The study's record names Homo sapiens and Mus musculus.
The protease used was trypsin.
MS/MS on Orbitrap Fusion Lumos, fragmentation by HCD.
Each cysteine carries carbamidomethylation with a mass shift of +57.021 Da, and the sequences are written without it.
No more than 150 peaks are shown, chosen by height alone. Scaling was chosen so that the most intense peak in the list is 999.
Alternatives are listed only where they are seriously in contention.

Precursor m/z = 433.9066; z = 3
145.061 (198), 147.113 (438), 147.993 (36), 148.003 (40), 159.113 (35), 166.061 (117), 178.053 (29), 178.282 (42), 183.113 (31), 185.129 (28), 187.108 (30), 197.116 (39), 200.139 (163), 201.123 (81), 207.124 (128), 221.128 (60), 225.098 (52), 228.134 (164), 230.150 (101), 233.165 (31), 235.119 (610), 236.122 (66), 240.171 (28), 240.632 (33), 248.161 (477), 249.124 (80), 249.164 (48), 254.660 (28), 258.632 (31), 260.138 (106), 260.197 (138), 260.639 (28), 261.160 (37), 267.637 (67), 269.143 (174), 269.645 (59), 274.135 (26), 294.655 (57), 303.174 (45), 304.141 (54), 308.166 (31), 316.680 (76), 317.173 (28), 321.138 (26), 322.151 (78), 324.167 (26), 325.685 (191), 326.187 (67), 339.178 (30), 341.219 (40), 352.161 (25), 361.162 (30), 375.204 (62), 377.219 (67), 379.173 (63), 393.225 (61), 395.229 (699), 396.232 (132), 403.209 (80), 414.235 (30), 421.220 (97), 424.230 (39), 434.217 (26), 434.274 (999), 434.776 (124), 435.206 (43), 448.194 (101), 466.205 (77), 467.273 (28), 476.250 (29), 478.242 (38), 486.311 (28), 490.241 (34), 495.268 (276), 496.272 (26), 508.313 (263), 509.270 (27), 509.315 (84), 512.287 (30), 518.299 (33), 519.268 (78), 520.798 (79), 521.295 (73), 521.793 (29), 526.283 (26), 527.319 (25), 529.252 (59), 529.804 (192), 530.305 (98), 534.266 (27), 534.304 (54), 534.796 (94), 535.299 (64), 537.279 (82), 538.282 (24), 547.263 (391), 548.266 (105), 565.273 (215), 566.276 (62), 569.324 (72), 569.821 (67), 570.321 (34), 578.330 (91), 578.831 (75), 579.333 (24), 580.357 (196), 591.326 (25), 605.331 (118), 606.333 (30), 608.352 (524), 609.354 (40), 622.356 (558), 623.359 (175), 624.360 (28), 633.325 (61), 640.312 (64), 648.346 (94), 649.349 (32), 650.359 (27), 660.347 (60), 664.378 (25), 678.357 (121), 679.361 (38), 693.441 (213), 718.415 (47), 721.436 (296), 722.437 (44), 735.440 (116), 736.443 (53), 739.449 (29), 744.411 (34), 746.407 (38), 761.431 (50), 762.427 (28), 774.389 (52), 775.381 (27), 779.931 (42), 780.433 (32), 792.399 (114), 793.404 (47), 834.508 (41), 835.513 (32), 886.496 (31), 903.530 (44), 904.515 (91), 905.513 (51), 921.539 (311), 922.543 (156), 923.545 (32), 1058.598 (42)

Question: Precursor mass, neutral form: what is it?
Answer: The expression (m/z − 1.00728) × 3 evaluates to 1298.698 Da.

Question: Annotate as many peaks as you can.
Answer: y(1) (147.113); y(2) (248.161); y(3) (395.229); y(4) (508.313); y(4)^2 (254.660); y(5) (622.356); y(6) (735.440); y(7) (834.508); y(8) (921.539); y(9) (1058.598); y(9)^2 (529.804); y(10)^2 (578.330); b(2) (145.061); b(4) (379.173); b(5) (466.205); b(6) (565.273); b(7) (678.357); b(8) (792.399); y(2)-H2O (230.150); y(3)-H2O (377.219); y(5)-NH3 (605.331); y(6)-NH3 (718.415); y(8)-H2O (903.530); y(8)-NH3 (904.515); y(9)-H2O^2 (520.798); y(10)-H2O^2 (569.324); b(4)-H2O (361.162); b(5)-H2O (448.194); b(6)-H2O (547.263); b(6)-H2O^2 (274.135); b(7)-H2O (660.347); b(8)-H2O (774.389); b(8)-NH3 (775.381); a(6) (537.279); precursor^2 (650.359); internal SV-CO (159.113); internal SV (187.108); internal IN-CO (200.139); internal PH-CO (207.124); internal FT-CO (221.128); internal HS (225.098); internal IN (228.134); internal IF-CO (233.165); internal PH (235.119); internal FT (249.124); internal IF (261.160); internal SPH-H2O (304.141); internal SPH (322.151); internal HSV (324.167); internal INI (341.219); internal NIF (375.204); internal SVIN (414.235); internal PHSV (421.220); internal NIFT (476.250); internal PHSVI (534.304); internal PHSVIN (648.346); internal PH+i (236.122); y(2)+i (249.164); y(3)+i (396.232); y(4)+i (509.315); y(9)-H2O^2+i (521.295); y(9)-H2O^2+2i (521.793); y(9)^2+i (530.305); a(6)+i (538.282); b(6)-H2O+i (548.266); b(6)+i (566.276); y(10)-H2O^2+i (569.821); y(10)-H2O^2+2i (570.321); y(10)^2+i (578.831); y(10)^2+2i (579.333); y(5)-NH3+i (606.333); y(5)+i (623.359); y(5)+2i (624.360); internal PHSVIN+i (649.349); b(7)+i (679.361); y(6)+i (736.443); b(8)+i (793.404); y(7)+i (835.513); y(8)-NH3+i (905.513); y(8)+i (922.543); y(8)+2i (923.545)

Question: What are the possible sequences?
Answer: GSPHSVINIFTK, high

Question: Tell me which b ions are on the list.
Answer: b2, b4, b5, b6, b7 and b8.

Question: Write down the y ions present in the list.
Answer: y1, y2, y3, y4, y5, y6, y7, y8, y9 and y10.